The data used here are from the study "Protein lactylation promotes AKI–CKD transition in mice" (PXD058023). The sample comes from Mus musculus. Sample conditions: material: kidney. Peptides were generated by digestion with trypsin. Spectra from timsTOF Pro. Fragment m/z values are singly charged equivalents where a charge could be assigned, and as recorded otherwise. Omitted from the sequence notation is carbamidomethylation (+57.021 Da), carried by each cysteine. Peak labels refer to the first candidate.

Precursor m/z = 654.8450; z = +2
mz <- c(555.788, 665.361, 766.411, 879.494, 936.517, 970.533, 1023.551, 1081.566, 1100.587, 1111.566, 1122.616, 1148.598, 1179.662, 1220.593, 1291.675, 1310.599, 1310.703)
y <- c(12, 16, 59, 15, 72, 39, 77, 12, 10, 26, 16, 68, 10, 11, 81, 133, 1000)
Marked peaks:
mz,ion
665.361,y4
766.411,y5
879.494,y6
936.517,y7
1023.551,y8
1122.616,y9
Peptide call: GEVSGLTK(hib)EFR (confidence 90%)
Theoretical neutral mass: 1307.6721 Da
Precursor error: +2.5 ppm
Matched intensity: 15%
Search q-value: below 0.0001
Source protein: Threonylcarbamoyladenosine tRNA methylthiotransferase (Cdkal1, Q91WE6)
Organism: Mus musculus
Measured neutral mass: 1307.675 Da
Order taken from the database: G1-E2, K8-R11